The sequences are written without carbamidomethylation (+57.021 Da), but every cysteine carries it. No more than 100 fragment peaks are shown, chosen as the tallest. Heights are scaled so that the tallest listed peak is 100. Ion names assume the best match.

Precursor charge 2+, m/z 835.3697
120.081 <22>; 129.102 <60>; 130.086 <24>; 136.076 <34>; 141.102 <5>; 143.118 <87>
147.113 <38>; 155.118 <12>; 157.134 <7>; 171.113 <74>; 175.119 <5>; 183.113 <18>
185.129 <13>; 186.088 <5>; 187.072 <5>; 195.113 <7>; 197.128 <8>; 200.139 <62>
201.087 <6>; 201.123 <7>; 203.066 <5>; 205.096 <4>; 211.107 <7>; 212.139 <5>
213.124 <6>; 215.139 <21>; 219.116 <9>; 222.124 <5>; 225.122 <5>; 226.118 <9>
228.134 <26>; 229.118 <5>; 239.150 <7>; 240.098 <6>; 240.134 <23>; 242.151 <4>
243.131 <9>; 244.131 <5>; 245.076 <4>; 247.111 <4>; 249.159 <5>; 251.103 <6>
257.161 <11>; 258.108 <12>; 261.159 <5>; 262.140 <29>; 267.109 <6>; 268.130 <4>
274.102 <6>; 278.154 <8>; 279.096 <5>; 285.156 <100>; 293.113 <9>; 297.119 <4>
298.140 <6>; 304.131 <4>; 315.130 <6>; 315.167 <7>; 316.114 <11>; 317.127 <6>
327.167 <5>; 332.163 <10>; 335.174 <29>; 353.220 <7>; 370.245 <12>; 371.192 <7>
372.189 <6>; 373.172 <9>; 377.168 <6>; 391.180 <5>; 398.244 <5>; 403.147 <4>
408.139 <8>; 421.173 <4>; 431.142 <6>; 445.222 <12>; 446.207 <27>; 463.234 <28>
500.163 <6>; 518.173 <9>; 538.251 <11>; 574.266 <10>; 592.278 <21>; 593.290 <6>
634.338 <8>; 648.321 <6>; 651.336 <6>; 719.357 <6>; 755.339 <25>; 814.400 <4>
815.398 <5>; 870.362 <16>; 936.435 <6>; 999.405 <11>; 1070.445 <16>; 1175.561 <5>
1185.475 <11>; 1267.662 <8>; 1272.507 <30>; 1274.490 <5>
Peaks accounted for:
  147.11 y1
  278.15 y2
  335.17 y3
  463.23 y4
  592.28 y5
  755.34 y6
  870.36 y7
  999.41 y8
  1070.45 y9
  1185.48 y10
  1272.51 y11
  171.11 b2
  285.16 b3
  398.24 b4
  129.10 y1-H2O
  130.09 y1-NH3
  445.22 y4-H2O
  446.21 y4-NH3
  574.27 y5-H2O
  268.13 b3-NH3
  143.12 a2
  257.16 a3
  370.25 a4
  183.11 internal IS-H2O
  186.09 internal QG
  187.07 internal DA
  200.14 internal LN-CO
  201.09 internal AE
  201.12 internal IS
  203.07 internal SD
  228.13 internal LN
  240.10 internal EQ-H2O
  245.08 internal ED
  251.10 internal DY-CO
  258.11 internal EQ
  274.10 internal SDA
  279.10 internal DY
  293.11 internal YE
  297.12 internal EQG-H2O
  315.13 internal EQG
  315.17 internal NIS
  316.11 internal DAE
  317.13 internal QGM
  403.15 internal SDAE
  408.14 internal EDY
  421.17 internal YEQ
  431.14 internal DAED
  136.08 Y immonium
Plausible peptides:
  GLNISDAEDYEQGMK: 99%
Error: -3.2 ppm
Intensity explained: 69%
Cleavages seen: 13 of 14
Order not shown by the fragments: G1-L2
Further peaks fit a co-eluting peptide: KQELQEVYLFEDK, 2+, precursor 834.93. Ions: y2 262.14, y3 391.18, y4 538.25, y5 651.34, y6 814.40

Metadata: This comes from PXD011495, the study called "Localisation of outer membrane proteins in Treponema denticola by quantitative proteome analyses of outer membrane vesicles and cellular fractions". In terms of species, the sample is from Treponema denticola ATCC 35405. Sample conditions: strain: ATCC 35405. enzyme=trypsin. Source instrument: Q Exactive.